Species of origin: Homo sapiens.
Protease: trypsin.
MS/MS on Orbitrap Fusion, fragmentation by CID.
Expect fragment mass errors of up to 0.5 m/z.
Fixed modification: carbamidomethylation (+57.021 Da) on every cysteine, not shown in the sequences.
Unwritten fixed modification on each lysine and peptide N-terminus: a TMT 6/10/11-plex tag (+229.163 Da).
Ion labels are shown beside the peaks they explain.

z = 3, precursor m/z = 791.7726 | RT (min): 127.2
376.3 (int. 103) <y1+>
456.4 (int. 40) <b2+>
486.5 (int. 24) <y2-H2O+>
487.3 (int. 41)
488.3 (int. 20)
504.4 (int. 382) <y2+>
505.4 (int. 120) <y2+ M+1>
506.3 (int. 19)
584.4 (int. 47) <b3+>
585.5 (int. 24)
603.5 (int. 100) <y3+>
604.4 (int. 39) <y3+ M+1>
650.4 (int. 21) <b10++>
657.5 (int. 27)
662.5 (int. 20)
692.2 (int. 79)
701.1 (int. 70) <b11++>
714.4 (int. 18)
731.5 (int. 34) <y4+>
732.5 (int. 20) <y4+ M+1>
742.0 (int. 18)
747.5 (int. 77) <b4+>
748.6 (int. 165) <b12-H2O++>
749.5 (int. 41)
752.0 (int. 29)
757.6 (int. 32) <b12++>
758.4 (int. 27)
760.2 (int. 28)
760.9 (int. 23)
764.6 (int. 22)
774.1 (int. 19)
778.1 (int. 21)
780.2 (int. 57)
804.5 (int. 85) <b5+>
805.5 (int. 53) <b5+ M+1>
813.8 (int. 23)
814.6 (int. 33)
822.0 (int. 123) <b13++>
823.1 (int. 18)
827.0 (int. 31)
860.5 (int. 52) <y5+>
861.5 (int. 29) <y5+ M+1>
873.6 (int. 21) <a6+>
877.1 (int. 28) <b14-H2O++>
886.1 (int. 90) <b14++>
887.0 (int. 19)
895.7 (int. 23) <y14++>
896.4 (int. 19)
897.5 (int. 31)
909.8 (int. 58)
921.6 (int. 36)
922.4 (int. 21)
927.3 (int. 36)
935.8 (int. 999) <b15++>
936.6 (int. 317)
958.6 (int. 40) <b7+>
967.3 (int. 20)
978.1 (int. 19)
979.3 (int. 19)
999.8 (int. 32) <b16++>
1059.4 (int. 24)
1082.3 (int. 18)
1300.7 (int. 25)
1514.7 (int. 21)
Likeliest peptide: IIQYGPGPDETLEQVQK
Confidence: 99%
Not ruled out: n/a
Monoisotopic mass: 2372.2993 Da; Precursor error: -1.4 ppm; Intensity explained: 68%; From protein: Actin remodeling regulator NHS (NHS, Q6T4R5); Position in protein: 1289-1305; Precursor neutral mass: 2372.296 Da